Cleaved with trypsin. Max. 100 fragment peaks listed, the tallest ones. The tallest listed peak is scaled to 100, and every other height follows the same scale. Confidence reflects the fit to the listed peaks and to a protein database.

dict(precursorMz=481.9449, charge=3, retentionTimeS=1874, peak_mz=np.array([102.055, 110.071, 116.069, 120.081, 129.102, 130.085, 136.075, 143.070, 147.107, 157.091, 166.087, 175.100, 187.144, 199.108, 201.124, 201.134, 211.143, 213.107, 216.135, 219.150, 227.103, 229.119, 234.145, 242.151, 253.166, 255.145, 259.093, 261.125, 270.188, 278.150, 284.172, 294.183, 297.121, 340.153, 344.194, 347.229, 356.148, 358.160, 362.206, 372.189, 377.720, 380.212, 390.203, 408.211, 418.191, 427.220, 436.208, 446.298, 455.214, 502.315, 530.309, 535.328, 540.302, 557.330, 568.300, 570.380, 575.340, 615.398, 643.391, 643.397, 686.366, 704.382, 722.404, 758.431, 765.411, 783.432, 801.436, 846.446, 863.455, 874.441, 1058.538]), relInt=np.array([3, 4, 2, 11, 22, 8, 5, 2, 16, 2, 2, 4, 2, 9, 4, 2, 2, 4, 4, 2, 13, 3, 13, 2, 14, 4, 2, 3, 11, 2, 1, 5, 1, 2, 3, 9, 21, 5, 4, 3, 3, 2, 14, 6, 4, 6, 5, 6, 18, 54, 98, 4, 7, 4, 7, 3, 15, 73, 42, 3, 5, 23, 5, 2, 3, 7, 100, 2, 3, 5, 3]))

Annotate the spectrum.
imm(E) 102.055
y(1)-H2O 129.102
y(1)-NH3 130.085
imm(Y) 136.075
PE-CO internal 199.108
LS internal 201.124
IP internal 211.143
y(2)-H2O 216.135
PE internal 227.103
EV internal 229.119
y(2) 234.145
b(2)-NH3 253.166
EE internal 259.093
PY internal 261.125
EEV-H2O internal 340.153
y(3) 347.229
PEE internal 356.148
EEV internal 358.160
y(4) 446.298
PEEV internal 455.214
a(4) 502.315
b(4) 530.309
b(9)-H2O(2+) 540.302
y(5)-H2O 557.330
PEEVL internal 568.300
y(5) 575.340
a(5) 615.398
b(5) 643.391
y(6)-H2O 686.366
y(6) 704.382
y(7)-H2O 783.432
y(7) 801.436

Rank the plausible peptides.
  LRPYIPEEVLSK: 0.99

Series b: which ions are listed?
b4 and b5.